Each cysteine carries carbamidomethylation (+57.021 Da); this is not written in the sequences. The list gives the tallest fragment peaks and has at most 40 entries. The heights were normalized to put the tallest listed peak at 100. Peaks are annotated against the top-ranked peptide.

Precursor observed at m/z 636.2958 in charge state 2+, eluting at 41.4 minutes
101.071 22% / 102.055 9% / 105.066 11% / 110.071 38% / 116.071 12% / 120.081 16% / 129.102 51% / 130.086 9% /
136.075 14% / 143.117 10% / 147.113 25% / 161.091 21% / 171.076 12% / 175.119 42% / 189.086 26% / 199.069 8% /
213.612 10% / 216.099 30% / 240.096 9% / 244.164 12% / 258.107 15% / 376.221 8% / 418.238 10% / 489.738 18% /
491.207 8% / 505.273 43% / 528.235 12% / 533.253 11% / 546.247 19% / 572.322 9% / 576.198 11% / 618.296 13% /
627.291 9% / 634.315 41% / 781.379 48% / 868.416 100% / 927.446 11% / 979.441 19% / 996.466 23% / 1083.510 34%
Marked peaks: 101.071 [immonium Q]; 102.055 [immonium E]; 120.081 [immonium F]; 161.091 [a2]; 171.076 [b2-18]; 175.119 [y1]; 189.086 [b2]; 216.099 [SQ internal]; 258.107 [b3-18]; 418.238 [y4]; 489.738 [y9-18^2]; 491.207 [b5]; 505.273 [y5]; 533.253 [y10-18^2]; 627.291 [precursor-18^2]; 634.315 [y6]; 781.379 [y7]; 868.416 [y8]; 979.441 [y9-17]; 996.466 [y9]; 1083.510 [y10]
Interpretation: TSSQSFESGSVR 99%
Modifications: none | Chemical formula: C51H82N16O22 | Monoisotopic mass: 1270.5790 Da | Precursor error: -1.5 ppm | Share of listed intensity explained: 66% | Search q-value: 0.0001 | Protein match: Peptide-N(4)-(N-acetyl-beta-glucosaminyl)asparagine amidase (Ngly1, Q9JI78) | Protein's organism: Mus musculus | Stretches of unproven order: T1-S2, G9-V11

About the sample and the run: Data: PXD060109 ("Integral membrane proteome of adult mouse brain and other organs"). Derived from Mus musculus. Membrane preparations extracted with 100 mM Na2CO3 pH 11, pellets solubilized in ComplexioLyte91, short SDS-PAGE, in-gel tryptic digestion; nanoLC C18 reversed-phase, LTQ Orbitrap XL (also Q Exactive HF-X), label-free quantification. For digestion, trypsin was used.